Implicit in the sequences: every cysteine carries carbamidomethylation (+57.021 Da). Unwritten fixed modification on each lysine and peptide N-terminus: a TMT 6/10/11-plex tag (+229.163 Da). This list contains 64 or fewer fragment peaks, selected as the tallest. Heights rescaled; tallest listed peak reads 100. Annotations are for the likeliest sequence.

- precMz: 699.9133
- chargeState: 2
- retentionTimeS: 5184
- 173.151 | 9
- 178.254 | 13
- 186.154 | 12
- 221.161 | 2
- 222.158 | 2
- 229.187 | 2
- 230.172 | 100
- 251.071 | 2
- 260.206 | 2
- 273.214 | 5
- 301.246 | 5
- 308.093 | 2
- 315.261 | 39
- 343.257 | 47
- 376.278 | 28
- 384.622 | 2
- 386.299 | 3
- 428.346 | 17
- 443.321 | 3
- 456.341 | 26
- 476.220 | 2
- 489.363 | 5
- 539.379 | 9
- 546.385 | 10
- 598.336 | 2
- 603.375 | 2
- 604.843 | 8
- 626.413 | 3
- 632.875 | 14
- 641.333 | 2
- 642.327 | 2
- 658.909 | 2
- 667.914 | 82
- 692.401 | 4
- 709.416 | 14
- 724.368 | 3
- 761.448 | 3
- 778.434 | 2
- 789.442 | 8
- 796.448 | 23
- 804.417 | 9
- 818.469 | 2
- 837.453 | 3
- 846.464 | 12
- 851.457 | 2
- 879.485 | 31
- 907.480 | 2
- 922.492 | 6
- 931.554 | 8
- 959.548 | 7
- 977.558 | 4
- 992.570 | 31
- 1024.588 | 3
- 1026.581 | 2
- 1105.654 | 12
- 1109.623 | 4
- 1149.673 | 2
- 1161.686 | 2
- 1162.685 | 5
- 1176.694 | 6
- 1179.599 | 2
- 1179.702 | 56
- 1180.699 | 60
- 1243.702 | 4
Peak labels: 376.278 y1, 489.363 y2, 546.385 y3, 709.416 y4, 796.448 y5, 343.257 b1, 456.341 b2, 603.375 b3, 778.434 y5-H2O, 879.485 y6-CH4SO, 992.570 y7-CH4SO, 539.379 b3-CH4SO, 626.413 b4-CH4SO, 789.442 b5-CH4SO, 846.464 b6-CH4SO, 959.548 b7-CH4SO, 315.261 a1, 428.346 a2, 667.914 parent-CH4SO^2, 308.093 internal SM[Dioxidation]G, 230.172 tag ion
Ranking: {"LLM[Oxidation]SM[Dioxidation]GLK": "90%"}
Formula: C55[13C]8H113N11[15N]2O17S2; Theoretical neutral mass: 1397.8028 Da; Order not fixed by the main ion series: none

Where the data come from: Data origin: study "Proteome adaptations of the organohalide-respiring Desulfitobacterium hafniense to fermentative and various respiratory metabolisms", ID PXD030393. The sample was prepared from Desulfitobacterium hafniense DCB-2. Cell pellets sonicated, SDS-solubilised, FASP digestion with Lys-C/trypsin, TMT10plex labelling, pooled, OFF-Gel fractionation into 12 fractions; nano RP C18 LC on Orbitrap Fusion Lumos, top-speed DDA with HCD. The sample: strain: DCB-2; material: cells; extract: OFF-Gel peptide fraction; fraction: 12. The enzyme used for digestion was trypsin. MS2 spectra: HCD, acquired on Orbitrap Fusion Lumos.